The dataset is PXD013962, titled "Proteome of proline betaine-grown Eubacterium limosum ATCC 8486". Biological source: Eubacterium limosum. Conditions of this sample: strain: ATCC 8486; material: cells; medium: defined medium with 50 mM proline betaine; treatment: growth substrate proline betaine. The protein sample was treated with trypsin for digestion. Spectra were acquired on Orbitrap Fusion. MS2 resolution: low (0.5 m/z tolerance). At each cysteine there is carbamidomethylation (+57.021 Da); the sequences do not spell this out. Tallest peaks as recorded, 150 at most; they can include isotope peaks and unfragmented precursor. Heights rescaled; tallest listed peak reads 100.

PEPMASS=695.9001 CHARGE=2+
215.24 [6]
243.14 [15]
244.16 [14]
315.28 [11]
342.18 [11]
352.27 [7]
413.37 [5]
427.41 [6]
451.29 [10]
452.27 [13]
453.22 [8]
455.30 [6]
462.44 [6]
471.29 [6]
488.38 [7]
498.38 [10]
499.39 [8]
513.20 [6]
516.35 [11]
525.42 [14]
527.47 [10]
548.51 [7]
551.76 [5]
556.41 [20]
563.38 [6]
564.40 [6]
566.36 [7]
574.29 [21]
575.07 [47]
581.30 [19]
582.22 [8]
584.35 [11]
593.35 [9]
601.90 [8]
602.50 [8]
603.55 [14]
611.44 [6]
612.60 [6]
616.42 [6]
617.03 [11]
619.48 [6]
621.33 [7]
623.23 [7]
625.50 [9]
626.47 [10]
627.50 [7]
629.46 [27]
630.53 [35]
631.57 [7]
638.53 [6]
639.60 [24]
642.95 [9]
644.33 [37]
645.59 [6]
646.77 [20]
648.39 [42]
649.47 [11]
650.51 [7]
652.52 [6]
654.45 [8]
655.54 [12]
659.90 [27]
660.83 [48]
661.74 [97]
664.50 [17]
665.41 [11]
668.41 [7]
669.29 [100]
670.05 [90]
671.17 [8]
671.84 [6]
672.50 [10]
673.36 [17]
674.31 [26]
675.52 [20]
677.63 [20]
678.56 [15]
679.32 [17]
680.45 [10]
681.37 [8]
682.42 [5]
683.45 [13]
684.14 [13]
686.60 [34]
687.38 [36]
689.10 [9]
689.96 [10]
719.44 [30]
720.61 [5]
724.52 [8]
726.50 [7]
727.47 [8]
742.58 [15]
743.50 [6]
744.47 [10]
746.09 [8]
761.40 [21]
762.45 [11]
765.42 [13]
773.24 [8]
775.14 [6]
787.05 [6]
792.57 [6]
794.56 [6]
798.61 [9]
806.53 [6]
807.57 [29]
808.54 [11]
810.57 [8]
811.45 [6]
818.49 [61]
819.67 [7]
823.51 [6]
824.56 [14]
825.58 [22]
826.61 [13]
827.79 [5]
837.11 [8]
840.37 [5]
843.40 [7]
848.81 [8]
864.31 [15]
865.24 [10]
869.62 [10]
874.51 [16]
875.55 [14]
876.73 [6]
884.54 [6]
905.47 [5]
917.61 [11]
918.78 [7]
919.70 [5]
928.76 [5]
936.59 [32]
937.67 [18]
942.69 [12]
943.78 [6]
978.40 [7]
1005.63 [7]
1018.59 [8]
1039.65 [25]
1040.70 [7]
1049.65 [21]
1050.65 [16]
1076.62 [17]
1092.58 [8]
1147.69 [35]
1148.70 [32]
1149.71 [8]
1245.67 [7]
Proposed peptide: IEVLELLEHAPK
Match confidence: very strong, 99%
Theoretical neutral mass: 1389.7868 Da | Matched intensity: 23% | Bond coverage: 9 of 11 | Precursor neutral mass: 1389.786 Da
Peaks accounted for: 315.28 is y3, 452.27 is y4, 581.30 is y5, 807.57 is y7, 936.59 is y8, 1049.65 is y9, 525.42 is y9(2+), 1148.70 is y10, 575.07 is y10(2+), 639.60 is y11(2+), 243.14 is b2, 342.18 is b3, 455.30 is b4, 584.35 is b5, 810.57 is b7, 1076.62 is b9, 1147.69 is b10, 563.38 is y5-H2O, 564.40 is y5-NH3, 566.36 is b5-H2O, 792.57 is b7-H2O, 215.24 is a2, 427.41 is a4, 556.41 is a5, 687.38 is prec-H2O(2+), 582.22 is y5 M+1, 808.54 is y7 M+1, 937.67 is y8 M+1, 1050.65 is y9 M+1, 1149.71 is y10 M+1